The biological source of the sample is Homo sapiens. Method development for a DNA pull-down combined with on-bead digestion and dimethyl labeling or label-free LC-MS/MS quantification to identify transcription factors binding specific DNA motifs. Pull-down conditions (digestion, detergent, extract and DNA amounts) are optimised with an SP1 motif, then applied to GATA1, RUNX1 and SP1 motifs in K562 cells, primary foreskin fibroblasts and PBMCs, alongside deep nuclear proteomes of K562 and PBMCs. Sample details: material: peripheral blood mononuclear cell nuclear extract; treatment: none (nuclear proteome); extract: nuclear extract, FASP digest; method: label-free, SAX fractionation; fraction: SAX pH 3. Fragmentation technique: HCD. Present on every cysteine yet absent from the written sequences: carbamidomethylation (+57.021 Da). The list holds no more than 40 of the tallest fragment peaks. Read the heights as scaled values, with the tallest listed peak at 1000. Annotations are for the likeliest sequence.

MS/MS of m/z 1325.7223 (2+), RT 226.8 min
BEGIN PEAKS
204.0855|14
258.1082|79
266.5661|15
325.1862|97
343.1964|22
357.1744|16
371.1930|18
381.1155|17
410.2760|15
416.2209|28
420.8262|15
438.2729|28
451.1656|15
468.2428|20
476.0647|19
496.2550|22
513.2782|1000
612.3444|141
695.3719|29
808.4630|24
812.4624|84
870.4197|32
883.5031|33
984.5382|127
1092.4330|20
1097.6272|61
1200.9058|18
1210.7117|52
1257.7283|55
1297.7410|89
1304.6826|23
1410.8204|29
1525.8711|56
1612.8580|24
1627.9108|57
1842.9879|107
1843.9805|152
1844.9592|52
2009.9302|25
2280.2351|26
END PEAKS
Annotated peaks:
- 416.2209: y4
- 513.2782: y5
- 612.3444: y6
- 812.4624: y8
- 883.5031: y9
- 984.5382: y10
- 1097.6272: y11
- 1210.7117: y12
- 1297.7410: y13
- 1410.8204: y14
- 1525.8711: y15
- 1842.9879: y18
- 2280.2351: y22
- 258.1082: b3
- 371.1930: b4
- 468.2428: b5
- 695.3719: b7
- 808.4630: b8
- 496.2550: y5-NH3
- 343.1964: a4
- 325.1862: int PIN
- 438.2729: int IPIN
- 1843.9805: y18 13C
Match: AADIPINISETDLSLLTATVVPPSGR [confident]
Modified residues: none; Theoretical neutral mass: 2649.4225 Da; Precursor error: +2.8 ppm; Share of listed intensity explained: 84%; Bond coverage: 16 of 25; Source protein: Filamin-A (FLNA, P21333); Protein positions: 1968-1993; Organism: Homo sapiens; Neutral mass: 2649.430 Da